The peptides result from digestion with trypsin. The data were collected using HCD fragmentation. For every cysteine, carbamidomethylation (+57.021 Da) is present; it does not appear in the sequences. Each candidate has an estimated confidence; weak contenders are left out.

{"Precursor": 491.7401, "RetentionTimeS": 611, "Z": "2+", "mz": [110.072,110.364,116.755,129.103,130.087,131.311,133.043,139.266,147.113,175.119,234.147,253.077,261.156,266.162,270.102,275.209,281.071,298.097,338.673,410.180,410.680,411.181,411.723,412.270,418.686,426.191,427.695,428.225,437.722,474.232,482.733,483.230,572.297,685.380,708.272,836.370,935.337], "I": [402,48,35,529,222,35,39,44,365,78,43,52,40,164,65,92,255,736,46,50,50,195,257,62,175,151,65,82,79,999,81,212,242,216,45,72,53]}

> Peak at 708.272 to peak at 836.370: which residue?
A difference of 128.098 is observed; it matches lysine (K), residue mass 128.095.

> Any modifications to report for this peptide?
The answer is no.

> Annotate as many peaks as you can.
147.113 y1; 275.209 y2; 412.270 y3; 572.297 y4; 685.380 y5; 411.723 y6++; 298.097 b2; 411.181 b3; 708.272 b5; 836.370 b6; 418.686 b6++; 129.103 y1-H2O; 130.087 y1-NH3; 410.180 b6-NH3++; 133.043 a1; 270.102 a2; 482.733 p-H2O++; 483.230 p-NH3++; 266.162 int HK; 426.191 int CHK; 110.072 immonium H; 410.680 b6-NH3++ iso1

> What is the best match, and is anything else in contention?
{"CHICHKK": "95%"}